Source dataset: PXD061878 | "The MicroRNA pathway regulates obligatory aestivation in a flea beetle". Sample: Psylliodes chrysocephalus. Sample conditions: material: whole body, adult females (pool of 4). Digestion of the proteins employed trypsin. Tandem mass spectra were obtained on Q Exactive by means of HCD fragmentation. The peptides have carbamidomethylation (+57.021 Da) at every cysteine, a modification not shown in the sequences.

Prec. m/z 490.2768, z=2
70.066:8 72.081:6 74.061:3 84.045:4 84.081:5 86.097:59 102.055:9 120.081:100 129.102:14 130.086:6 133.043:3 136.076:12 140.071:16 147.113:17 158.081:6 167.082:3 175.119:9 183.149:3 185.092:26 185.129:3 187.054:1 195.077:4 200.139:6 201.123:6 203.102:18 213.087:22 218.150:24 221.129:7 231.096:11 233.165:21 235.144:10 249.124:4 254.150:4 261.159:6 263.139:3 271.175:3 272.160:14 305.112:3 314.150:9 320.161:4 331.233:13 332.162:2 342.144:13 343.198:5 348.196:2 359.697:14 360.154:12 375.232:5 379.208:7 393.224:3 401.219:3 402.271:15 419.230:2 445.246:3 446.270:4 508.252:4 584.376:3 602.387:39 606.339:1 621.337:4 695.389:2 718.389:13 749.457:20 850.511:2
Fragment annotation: 120.081 is imm(F), 86.097 is imm(L/I), 602.387 is y6, 218.150 is y2, 213.087 is b2-H2O, 233.165 is internal FL-CO, 749.457 is y7, 203.102 is a2, 147.113 is y1, 402.271 is y4, 272.160 is internal LSA, 129.102 is y1-H2O, 331.233 is y3, 360.154 is b3-H2O, 231.096 is b2, 102.055 is a1, 221.129 is internal TF-CO, 261.159 is internal FL, 130.086 is y1-NH3, 200.139 is y2-H2O, 201.123 is y2-NH3, 343.198 is internal SALA, 84.081 is imm(K-NH3), 375.232 is y7(2+), 84.045 is imm(E-H2O), 249.124 is internal TF, 254.150 is internal LSA-H2O, 185.129 is internal AL, 584.376 is y6-H2O, 74.061 is imm(T), 850.511 is y8, 419.230 is internal FLSA
Putative peptide: ETFLSALAK [very strong]
PTMs: none
Chemical formula: C45H74N10O14
Calculated monoisotopic mass: 978.5386 Da
Intensity explained: 70%
Backbone bonds with an ion: 7 of 8
Protein: BRO1 domain-containing protein (PSYICH_LOCUS7960, A0A9P0CPY3)
Residues: 417-425